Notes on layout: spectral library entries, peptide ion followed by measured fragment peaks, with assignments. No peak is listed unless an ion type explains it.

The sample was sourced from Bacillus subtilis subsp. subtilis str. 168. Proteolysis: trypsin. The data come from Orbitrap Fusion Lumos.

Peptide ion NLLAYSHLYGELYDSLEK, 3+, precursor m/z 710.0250
mz:200.139 int:70 a2
mz:228.134 int:37 b2
mz:258.145 int:3 y2-H2O
mz:276.155 int:3 y2
mz:313.223 int:3 a3
mz:341.218 int:24 b3
mz:412.255 int:4 b4
mz:434.226 int:3 y7^2+
mz:476.271 int:6 y4
mz:538.283 int:3 b9^2+
mz:591.299 int:6 y5
mz:631.313 int:3 b11^2+
mz:631.817 int:4 b11^2+ isotope
mz:704.020 int:6 prec-H2O^3+
mz:733.862 int:5 y12^2+
mz:734.363 int:5 y12^2+ isotope
mz:754.362 int:14 y6
mz:777.378 int:6 y13^2+
mz:858.909 int:17 y14^2+
mz:867.446 int:11 y7
mz:894.428 int:64 y15^2+
mz:912.493 int:3 b8
mz:950.970 int:100 y16^2+
mz:1053.510 int:13 y9
mz:1216.573 int:17 y10
mz:1261.623 int:3 b11
mz:1262.625 int:4 b11 isotope
mz:1329.657 int:9 y11
Probability: 0.99

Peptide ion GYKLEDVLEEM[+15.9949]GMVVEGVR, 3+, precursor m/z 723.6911
mz:331.209 int:23 y3
mz:460.252 int:35 y4
mz:497.246 int:19 y9^2+
mz:559.320 int:83 y5
mz:658.388 int:100 y6
mz:682.832 int:18 y12^2+
mz:683.332 int:27 y12^2+ isotope
mz:718.021 int:32 prec-NH3^3+
mz:805.409 int:43 b7
mz:805.875 int:27 b14^2+
mz:846.451 int:79 y8
mz:918.493 int:44 b8
mz:993.487 int:23 y9
mz:1047.530 int:32 b9
mz:1176.577 int:22 b10
Probability: 0.99

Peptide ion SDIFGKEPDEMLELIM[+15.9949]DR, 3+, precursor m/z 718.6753
mz:203.066 int:17 b2
mz:215.139 int:14 LE-CO internal
mz:243.133 int:13 LE internal
mz:290.146 int:18 y2
mz:316.150 int:23 b3
mz:437.181 int:57 y3
mz:550.266 int:88 y4
mz:559.757 int:14 b10^2+
mz:625.274 int:25 b11^2+
mz:663.349 int:88 y5
mz:681.816 int:21 b12^2+
mz:728.394 int:25 y6-CH4SO
mz:746.337 int:53 b13^2+
mz:792.392 int:100 y6
mz:802.879 int:22 b14^2+
mz:846.403 int:42 y14^2+
mz:905.475 int:37 y7
mz:919.936 int:57 y15^2+
mz:1118.499 int:53 b10
mz:1249.540 int:55 b11
Probability: 0.99

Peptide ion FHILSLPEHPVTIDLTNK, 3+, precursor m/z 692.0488
mz:129.102 int:18 y1-H2O
mz:147.113 int:11 y1
mz:261.156 int:13 y2
mz:285.134 int:100 b2
mz:398.218 int:51 b3
mz:475.286 int:8 y4
mz:500.786 int:15 y9^2+
mz:537.790 int:17 b9^2+
mz:569.317 int:14 y10^2+
mz:643.026 int:20 y17^3+
mz:682.364 int:37 y12^2+
mz:686.049 int:24 prec-H2O^3+
mz:782.421 int:17 y14^2+
mz:782.922 int:18 y14^2+ isotope
mz:804.446 int:12 y7
mz:838.963 int:45 y15^2+
mz:839.465 int:59 y15^2+ isotope
mz:895.505 int:97 y16^2+
mz:903.514 int:7 y8
mz:1000.566 int:43 y9
mz:1363.719 int:12 y12
Probability: 0.99